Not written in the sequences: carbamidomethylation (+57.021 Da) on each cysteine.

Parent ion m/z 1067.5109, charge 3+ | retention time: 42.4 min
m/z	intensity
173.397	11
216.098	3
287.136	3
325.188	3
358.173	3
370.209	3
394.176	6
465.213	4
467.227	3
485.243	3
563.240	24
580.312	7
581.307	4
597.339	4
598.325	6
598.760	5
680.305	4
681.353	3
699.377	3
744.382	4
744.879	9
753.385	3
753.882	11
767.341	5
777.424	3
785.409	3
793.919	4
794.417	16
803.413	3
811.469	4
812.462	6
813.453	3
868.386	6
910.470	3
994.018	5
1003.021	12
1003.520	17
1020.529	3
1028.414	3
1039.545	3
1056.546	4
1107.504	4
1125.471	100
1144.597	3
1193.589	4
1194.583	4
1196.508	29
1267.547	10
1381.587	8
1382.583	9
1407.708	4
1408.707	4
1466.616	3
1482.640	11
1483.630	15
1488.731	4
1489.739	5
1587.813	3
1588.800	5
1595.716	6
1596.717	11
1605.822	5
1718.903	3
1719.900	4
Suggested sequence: QAGIN[+0.9840]ITLSSASFNTVITNAAPCTSSQASCK
Reliability: 0.70
Other candidates: Q[+0.9840]AGINITLSSASFNTVITNAAPCTSSQASCK 0.20
Too few site-determining ions to place the modification firmly.
Species: Ferrimicrobium acidiphilum
Measured neutral mass: 3199.511 Da
Peak assignments, taking the likeliest candidate: 216.098 internal NT | 287.136 internal TNA | 358.173 internal TNAA | 370.209 b4 | 394.176 y3 | 465.213 y4 | 467.227 b5-H2O | 485.243 b5 | 563.240 y10²⁺ | 580.312 b6-H2O | 598.325 b6 | 598.760 y11²⁺ | 680.305 y6 | 681.353 b7-H2O | 699.377 b7 | 767.341 y7 | 812.462 b8 | 868.386 y8 | 1028.414 y9 | 1039.545 b11-H2O | 1125.471 y10 | 1144.597 b12 | 1196.508 y11 | 1267.547 y12 | 1381.587 y13 | 1382.583 y13 isotope | 1482.640 y14 | 1488.731 b15-H2O | 1489.739 b15-NH3 | 1587.813 b16-H2O | 1588.800 b16-NH3 | 1595.716 y15 | 1596.717 y15 isotope | 1605.822 b16 | 1718.903 b17 | 1719.900 b17 isotope

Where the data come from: The sample under study is from Ferrimicrobium acidiphilum DSM 19497. Recorded for this sample: run type: fraction series; strain: DSM 19497; material: cells; fraction: basic reverse phase fraction 02. Protein digestion was performed with trypsin. Precursors were fragmented using HCD; instrument: Orbitrap Fusion.